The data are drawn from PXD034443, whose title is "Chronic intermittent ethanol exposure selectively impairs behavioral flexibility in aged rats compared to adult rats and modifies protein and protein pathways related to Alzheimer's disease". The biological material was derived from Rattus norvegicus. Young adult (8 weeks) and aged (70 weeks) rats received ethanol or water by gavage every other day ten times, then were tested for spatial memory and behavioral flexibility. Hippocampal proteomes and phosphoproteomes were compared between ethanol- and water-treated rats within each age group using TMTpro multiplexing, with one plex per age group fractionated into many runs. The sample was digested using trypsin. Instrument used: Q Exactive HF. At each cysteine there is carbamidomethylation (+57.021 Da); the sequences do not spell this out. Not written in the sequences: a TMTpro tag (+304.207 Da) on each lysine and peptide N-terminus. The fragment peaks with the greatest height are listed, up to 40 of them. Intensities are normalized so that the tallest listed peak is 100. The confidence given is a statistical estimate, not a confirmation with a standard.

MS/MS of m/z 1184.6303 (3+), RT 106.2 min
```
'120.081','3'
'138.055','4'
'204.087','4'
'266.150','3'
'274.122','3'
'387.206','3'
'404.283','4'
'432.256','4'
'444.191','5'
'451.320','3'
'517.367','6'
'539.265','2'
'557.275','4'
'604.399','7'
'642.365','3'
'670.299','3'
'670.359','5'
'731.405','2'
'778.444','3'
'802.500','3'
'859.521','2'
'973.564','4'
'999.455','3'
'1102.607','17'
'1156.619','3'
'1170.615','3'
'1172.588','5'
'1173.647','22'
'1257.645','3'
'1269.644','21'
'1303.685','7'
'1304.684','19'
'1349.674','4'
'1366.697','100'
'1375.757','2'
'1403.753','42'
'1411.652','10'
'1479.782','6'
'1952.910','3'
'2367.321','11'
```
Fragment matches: 274.12 CL internal, 387.21 CLL internal, 404.28 b1+, 432.26 y4+, 444.19 PSVC internal, 517.37 b2+, 557.28 PSVCL internal, 604.40 b3+, 670.36 PSVCLL internal, 731.41 y7+, 802.50 b5+, 859.52 b6+, 973.56 b7+, 1102.61 b8+, 1156.62 b9-NH3+, 1172.59 y11+, 1173.65 b9+, 1269.64 y12+, 1304.68 b10+, 1349.67 y13-NH3+, 1366.70 y13+, 1375.76 a11+, 1403.75 b11+, 1479.78 y14+
Suggested sequence: VISPTGNEAMVPSVCLLIPPPNTEAIDVASR - high, 99%
Mods: only the fixed ones
Formula: C149[13C]7H260N38[15N]2O49S2
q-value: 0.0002
Protein: Microtubule-actin cross-linking factor 1 (Macf1, D3ZHV2)
Position in protein: 905-935
Species: Rattus norvegicus
Order not shown by the fragments: P4-T5, P12-L17, P21-E24, A25-D27, V28-R31